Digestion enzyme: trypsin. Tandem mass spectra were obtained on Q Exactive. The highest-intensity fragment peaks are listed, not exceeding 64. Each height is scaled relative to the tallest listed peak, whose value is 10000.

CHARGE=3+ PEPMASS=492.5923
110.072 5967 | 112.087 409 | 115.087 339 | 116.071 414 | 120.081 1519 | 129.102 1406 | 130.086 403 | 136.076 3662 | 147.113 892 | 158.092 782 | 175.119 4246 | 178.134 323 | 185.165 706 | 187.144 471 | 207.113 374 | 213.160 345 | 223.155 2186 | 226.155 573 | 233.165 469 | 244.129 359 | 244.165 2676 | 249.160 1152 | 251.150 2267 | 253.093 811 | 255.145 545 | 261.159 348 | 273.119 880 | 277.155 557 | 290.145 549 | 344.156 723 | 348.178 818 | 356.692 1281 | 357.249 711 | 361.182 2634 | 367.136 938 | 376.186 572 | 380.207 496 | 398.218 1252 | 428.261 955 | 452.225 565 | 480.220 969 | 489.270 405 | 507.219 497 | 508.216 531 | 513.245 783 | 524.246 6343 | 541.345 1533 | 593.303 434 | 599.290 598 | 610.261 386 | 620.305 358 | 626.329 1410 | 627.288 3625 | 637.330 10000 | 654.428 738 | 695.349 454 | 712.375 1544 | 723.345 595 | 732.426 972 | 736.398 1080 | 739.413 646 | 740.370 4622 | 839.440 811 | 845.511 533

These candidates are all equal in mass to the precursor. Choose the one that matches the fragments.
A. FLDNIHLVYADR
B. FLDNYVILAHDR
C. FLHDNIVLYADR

C fits best.

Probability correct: 99%
Marked peaks:
mz,ion
110.072,imm(H)
112.087,imm(R-NH3)
120.081,imm(F)
136.076,imm(Y)
158.092,y1-NH3
175.119,y1
185.165,int. IV-CO
213.160,int. IV
223.155,int. LH-CO
233.165,a2
249.160,int. LY-CO
251.150,int. LH
253.093,int. HD
261.159,b2
273.119,y2-NH3
277.155,int. LY
290.145,y2
344.156,y3-NH3
361.182,y3
367.136,int. HDN
380.207,b3-H2O
398.218,b3
480.220,int. LHDN
507.219,y4-NH3
513.245,b4
524.246,y4
599.290,a5
610.261,b5-NH3
620.305,y5-NH3
627.288,b5
637.330,y5
712.375,a6
723.345,b6-NH3
736.398,y6
740.370,b6
839.440,b7